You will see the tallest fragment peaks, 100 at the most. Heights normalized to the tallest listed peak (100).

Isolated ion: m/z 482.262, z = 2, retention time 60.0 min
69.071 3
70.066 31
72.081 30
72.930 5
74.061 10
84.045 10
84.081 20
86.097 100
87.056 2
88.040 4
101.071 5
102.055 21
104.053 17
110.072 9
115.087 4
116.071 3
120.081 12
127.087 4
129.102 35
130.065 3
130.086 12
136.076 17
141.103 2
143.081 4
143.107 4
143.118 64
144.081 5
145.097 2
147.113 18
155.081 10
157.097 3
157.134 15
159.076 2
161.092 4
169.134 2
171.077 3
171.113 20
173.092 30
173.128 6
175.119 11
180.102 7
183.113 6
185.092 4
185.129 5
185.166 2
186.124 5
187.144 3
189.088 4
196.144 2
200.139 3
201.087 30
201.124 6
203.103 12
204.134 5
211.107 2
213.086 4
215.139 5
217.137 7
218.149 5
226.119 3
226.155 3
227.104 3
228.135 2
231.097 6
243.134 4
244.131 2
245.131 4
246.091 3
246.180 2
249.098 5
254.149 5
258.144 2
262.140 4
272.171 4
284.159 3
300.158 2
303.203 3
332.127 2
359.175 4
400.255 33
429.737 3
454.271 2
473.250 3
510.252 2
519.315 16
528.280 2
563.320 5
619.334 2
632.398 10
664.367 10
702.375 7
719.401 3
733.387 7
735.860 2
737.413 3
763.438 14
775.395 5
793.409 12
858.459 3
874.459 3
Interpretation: AEMISTIAK [98%]
Formula: C41H74N10O14S
Calculated monoisotopic mass: 962.5107 Da
Share of listed intensity explained: 40%
Peaks accounted for: imm L/I at 86.097; y1-H2O at 129.102; a2 at 173.092; b2 at 201.087; imm E at 102.055; imm K-NH3 at 84.081; y1 at 147.113; imm M at 104.053; y5 at 519.315; y7 at 763.438; y1-NH3 at 130.086; imm T at 74.061; y6 at 632.398; imm E-H2O at 84.045; y2-NH3 at 201.124; y2 at 218.149; y2-H2O at 200.139; b3 at 332.127

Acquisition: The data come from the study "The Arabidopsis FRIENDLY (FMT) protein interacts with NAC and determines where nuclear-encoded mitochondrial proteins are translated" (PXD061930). Sample species: Arabidopsis thaliana. Recorded for this sample: material: seedlings; time: 8 days growth, 6 h biotin labelling; medium: liquid medium; extract: streptavidin-purified biotinylated proteins, on-bead trypsin digest. The protease used was trypsin. Data acquired on Q Exactive Plus.